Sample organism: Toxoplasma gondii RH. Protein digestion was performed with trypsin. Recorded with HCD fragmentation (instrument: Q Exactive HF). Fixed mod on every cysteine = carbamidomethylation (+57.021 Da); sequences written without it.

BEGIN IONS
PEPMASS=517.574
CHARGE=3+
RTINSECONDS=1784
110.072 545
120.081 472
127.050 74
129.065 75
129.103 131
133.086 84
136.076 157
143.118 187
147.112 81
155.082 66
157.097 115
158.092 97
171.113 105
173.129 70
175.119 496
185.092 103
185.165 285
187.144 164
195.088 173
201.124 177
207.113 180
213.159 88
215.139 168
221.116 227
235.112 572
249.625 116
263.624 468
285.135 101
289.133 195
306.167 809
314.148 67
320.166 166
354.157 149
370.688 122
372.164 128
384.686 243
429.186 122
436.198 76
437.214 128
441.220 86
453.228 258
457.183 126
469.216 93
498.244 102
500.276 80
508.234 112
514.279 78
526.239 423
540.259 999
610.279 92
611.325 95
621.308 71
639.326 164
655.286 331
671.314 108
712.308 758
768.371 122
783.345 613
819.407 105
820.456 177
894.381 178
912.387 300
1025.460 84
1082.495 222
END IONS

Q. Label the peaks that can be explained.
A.
- 175.119: y1
- 453.228: y3
- 540.259: y4
- 655.286: y5
- 712.308: y6
- 783.345: y7
- 912.387: y8
- 1082.495: y10
- 610.279: y11²⁺
- 185.092: b2
- 469.216: b4
- 235.112: b4²⁺
- 526.239: b5
- 263.624: b5²⁺
- 639.326: b6
- 320.166: b6²⁺
- 768.371: b7
- 384.686: b7²⁺
- 158.092: y1-NH3
- 289.133: y2-NH3
- 436.198: y3-NH3
- 894.381: y8-H2O
- 314.148: b3-H2O
- 508.234: b5-H2O
- 621.308: b6-H2O
- 157.097: a2
- 498.244: a5
- 611.325: a6
- 129.065: internal-AG
- 143.118: internal-GL-CO
- 171.113: internal-GL
- 195.088: internal-HG
- 285.135: internal-FH
- 354.157: internal-SFH-H2O
- 372.164: internal-SFH
- 429.186: internal-SFHG
- 437.214: internal-HGLE
- 110.072: H immonium
- 120.081: F immonium

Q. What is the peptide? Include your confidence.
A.
  PSFHGLEAGDSFMR (prob. 99%)

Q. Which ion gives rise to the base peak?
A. The peak at m/z 540.259 belongs to y4, i.e. the last 4 residues (SFMR), charge 1+.

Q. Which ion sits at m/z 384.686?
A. Ion: b7²⁺. m/z: 384.686. Corresponds to the first 7 residues (PSFHGLE), charge 2+.

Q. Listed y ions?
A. y1, y3, y4, y5, y6, y7, y8, y10 and y11.

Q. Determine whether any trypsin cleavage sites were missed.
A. None.